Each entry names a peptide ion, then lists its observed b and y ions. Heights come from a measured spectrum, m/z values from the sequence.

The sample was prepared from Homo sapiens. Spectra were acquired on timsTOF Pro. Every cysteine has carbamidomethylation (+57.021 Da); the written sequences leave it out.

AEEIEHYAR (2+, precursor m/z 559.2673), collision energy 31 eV
330.130, 763 (b_3) | 409.219, 1000 (y_3) | 546.278, 778 (y_4)
572.256, 622 (b_5) | 675.321, 430 (y_5) | 788.405, 378 (y_6)
917.448, 400 (y_7) | 1046.490, 563 (y_8)

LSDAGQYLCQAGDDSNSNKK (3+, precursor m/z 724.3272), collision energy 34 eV
201.123, 472 (b_2) | 275.208, 363 (y_2) | 316.150, 548 (b_3)
387.187, 195 (b_4) | 396.696, 284 (y_7(2+)) | 454.209, 83 (y_8(2+))
476.283, 406 (y_4) | 482.720, 489 (y_9(2+)) | 518.239, 667 (y_10(2+))
572.267, 158 (b_6) | 590.326, 251 (y_5) | 662.283, 1000 (y_12(2+))
677.358, 634 (y_6) | 718.825, 350 (y_13(2+)) | 735.331, 244 (b_7)
792.385, 317 (y_7) | 800.357, 366 (y_14(2+)) | 848.415, 323 (b_8)
892.897, 277 (y_16(2+)) | 907.412, 238 (y_8) | 928.416, 291 (y_17(2+))
964.433, 175 (y_9) | 985.929, 244 (y_18(2+)) | 1029.445, 512 (y_19(2+))
1035.470, 125 (y_10) | 1163.529, 116 (y_11) | 1323.559, 172 (y_12)
1436.643, 172 (y_13)

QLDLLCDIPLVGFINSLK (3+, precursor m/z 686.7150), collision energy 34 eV
461.272, 933 (y_4) | 470.261, 867 (b_4) | 544.329, 914 (y_10(2+))
583.345, 1000 (b_5) | 778.446, 886 (y_7) | 858.403, 810 (b_7)
877.514, 400 (y_8) | 971.487, 419 (b_8) | 990.598, 628 (y_9)

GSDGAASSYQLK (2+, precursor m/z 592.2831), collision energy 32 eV
260.197, 305 (y_2) | 317.109, 207 (b_4) | 388.146, 436 (b_5)
546.215, 302 (b_7) | 551.319, 364 (y_4) | 638.351, 309 (y_5)
725.383, 502 (y_6) | 796.311, 294 (b_9) | 796.420, 1000 (y_7)
867.457, 291 (y_8) | 924.479, 880 (y_9) | 1039.505, 444 (y_10)

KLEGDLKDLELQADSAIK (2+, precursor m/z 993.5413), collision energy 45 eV
371.229, 653 (b_3) | 418.266, 561 (y_4) | 533.293, 816 (y_5)
543.277, 531 (b_5) | 604.330, 571 (y_6) | 732.389, 551 (y_7)
784.456, 684 (b_7) | 845.473, 521 (y_8) | 899.483, 745 (b_8)
1012.567, 449 (b_9) | 1087.599, 765 (y_10) | 1202.626, 388 (y_11)
1382.753, 102 (b_12) | 1453.790, 1000 (b_13)